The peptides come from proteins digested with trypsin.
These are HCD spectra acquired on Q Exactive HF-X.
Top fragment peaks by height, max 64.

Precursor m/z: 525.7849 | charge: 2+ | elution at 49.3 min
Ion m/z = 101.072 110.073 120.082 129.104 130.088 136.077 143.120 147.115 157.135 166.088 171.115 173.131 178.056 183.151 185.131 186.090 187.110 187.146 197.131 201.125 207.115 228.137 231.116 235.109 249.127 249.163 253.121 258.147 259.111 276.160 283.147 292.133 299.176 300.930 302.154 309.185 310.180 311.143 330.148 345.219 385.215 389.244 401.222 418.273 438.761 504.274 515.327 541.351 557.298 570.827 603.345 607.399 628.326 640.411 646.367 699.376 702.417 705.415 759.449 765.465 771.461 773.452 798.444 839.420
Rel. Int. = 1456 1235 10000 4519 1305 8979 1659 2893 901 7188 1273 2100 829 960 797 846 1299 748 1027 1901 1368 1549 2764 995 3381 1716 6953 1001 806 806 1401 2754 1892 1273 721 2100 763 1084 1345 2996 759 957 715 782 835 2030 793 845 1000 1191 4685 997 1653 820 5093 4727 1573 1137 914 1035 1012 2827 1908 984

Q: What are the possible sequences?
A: KDDVVAAVSF [99%]

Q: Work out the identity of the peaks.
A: 120.082 is imm. F, 166.088 is y1, 235.109 is y2-H2O, 253.121 is y2, 258.147 is int(AVS), 385.215 is int(DVVA), 557.298 is b5, 699.376 is b7, 798.444 is b8

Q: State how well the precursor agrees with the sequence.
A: Computed m/z 525.7769, giving +15.1 ppm error.

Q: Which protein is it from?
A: Gluconokinase (gntK, A0AB35G0H5, Leuconostoc gelidum), residues 69 to 78.